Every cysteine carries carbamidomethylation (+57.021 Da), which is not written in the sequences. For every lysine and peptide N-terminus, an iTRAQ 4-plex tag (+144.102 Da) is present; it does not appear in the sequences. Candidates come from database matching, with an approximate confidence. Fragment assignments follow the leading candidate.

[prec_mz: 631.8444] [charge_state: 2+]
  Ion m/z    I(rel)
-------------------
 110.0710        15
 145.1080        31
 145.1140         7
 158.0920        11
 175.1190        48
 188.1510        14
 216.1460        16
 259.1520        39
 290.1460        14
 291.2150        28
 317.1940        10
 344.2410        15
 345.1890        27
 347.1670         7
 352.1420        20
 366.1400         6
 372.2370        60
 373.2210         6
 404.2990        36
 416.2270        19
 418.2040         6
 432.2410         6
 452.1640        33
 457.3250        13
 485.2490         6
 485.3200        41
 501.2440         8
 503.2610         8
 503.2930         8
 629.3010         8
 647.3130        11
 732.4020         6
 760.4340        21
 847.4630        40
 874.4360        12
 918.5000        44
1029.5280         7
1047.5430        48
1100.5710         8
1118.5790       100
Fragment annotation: 175.1190 (y1 +R) | 503.2930 (y5) | 760.4340 (y8 +GSL) | 847.4630 (y9 +S) | 918.5000 (y10 +A) | 1047.5430 (y11 +E) | 216.1460 (b1 +A) | 345.1890 (b2 +E) | 416.2270 (b3 +A) | 503.2610 (b4 +S) | 647.3130 (b6 +GS) | 874.4360 (b9 +LGG) | 158.0920 (y1-NH3) | 1029.5280 (y11-H2O) | 485.2490 (b4-H2O) | 629.3010 (b6-H2O) | 188.1510 (a1) | 317.1940 (a2) | 145.1080 (intact tag)
ID: AEASGSLGGLTR (99%)
Modifications: only the fixed ones; Formula: C49[13C]3H91N16[15N]O19; Explained intensity: 45%; Cleavages seen: 8 of 11; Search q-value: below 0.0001; Protein's organism: Mus musculus; Residues the ladder does not order: G5-S6, L10-T11

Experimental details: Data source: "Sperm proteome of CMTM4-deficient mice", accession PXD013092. Derived from Mus musculus. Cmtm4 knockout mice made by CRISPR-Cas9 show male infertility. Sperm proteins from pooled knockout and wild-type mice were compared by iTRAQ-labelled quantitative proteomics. Proteins were proteolysed with trypsin. Which instrument? Q Exactive.